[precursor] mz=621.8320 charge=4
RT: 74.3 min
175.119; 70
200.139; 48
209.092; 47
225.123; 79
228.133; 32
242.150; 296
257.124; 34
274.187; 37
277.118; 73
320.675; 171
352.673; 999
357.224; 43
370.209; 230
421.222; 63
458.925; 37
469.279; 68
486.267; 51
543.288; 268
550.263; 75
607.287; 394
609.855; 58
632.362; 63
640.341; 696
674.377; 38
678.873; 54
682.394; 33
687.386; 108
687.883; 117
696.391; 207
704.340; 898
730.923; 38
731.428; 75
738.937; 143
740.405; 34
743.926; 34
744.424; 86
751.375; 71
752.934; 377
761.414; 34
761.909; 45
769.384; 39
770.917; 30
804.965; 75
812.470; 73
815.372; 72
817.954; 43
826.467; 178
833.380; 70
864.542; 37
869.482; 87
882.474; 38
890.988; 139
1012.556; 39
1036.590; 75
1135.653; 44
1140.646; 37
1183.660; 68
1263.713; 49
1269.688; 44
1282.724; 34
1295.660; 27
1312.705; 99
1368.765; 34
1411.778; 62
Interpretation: LQQVGDK(+43.01)PRPKTLFEPGEM(+15.99)VR
Assignment confidence: tentative, 40%
Other possibilities: LQQVGDKPRPK(+43.01)TLFEPGEM(+15.99)VR - tentative, 40%
Too few site-determining ions to place the modification firmly.
Neutral mass: 2483.299 Da
Fragment ions (first sequence): y1 175.12; y2 274.19; y3 421.22; y4 550.26; y5 607.29; y6 704.34; y6^2+ 352.67; y7 833.38; b2 242.15; b3 370.21; b4 469.28; b12^2+ 696.39; b13^2+ 752.93; b14^2+ 826.47; b15^2+ 890.99; y3-CH4SO 357.22; y4-CH4SO 486.27; y5-CH4SO 543.29; y6-CH4SO 640.34; y6-CH4SO^2+ 320.68; y7-CH4SO 769.38; y7-H2O 815.37; b2-NH3 225.12; b12-H2O^2+ 687.39; b12-NH3^2+ 687.88; b13-H2O^2+ 743.93; b13-NH3^2+ 744.42; b14-NH3^2+ 817.95; b15-NH3^2+ 882.47; int. QV-CO 200.14; int. QV 228.13; int. QQ 257.12; int. FE 277.12

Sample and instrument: Digestion: trypsin. The instrument was Q Exactive HF, and the fragmentation method was HCD.